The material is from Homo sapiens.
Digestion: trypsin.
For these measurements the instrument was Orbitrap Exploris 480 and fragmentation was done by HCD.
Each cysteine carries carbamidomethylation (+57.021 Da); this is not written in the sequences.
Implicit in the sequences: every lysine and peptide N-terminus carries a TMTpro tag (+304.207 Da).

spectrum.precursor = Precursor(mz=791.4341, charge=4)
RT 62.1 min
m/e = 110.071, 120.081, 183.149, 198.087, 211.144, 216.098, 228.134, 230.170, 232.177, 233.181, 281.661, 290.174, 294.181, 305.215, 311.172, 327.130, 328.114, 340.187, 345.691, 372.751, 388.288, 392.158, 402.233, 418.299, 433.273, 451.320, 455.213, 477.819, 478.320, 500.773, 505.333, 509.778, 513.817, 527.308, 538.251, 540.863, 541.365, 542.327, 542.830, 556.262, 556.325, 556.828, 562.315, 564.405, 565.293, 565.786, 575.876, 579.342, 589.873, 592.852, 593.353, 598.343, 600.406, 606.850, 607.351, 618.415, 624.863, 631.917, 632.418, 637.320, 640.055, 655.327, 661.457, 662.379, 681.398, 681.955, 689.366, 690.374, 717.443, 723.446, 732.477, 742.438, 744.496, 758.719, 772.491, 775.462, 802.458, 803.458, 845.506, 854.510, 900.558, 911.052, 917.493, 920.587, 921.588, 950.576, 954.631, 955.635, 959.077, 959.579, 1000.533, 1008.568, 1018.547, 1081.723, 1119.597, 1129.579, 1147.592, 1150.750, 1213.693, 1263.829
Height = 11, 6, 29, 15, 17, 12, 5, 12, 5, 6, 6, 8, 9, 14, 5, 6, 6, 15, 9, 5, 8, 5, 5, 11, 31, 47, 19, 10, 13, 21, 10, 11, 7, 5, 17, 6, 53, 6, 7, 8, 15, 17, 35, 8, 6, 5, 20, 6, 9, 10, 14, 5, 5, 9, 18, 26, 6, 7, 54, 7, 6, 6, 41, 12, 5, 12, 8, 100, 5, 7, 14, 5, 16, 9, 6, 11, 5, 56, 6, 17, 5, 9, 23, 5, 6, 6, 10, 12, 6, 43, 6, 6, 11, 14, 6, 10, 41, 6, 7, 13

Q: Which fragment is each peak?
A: 451.320 = y1 +K, 1081.723 = y4 +PTK, 541.365 = y4^2+, 624.863 = y5^2+ +S[Phospho], 1008.568 = y12^2+, 433.273 = b1 +Q, 562.315 = b2 +E, 690.374 = b3 +Q, 803.458 = b4 +I, 917.493 = b5 +N, 1018.547 = b6 +T, 1147.592 = b7 +E, 1150.750 = y5-H3PO4, 575.876 = y5-H3PO4^2+, 1263.829 = y6-H3PO4, 632.418 = y6-H3PO4^2+, 681.955 = y7-H3PO4^2+, 732.477 = y8-H3PO4^2+, 854.510 = y10-H3PO4^2+, 911.052 = y11-H3PO4^2+, 959.579 = y12-H3PO4^2+, 1000.533 = b6-H2O, 1129.579 = b7-H2O, 662.379 = a3, 775.462 = a4, 1119.597 = a7, 183.149 = internal PL-CO, 198.087 = internal NT-H2O, 211.144 = internal PL, 216.098 = internal NT, 228.134 = internal IN, 340.187 = internal EPL, 455.213 = internal PLED, 556.262 = internal PLEDT, 655.327 = internal PLEDTV, 305.215 = cleaved tag

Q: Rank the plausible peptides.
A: QEQINTEPLEDTVLS[Phospho]PTKK
Probability correct: 99%

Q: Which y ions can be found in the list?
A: y1, y4, y5 and y12.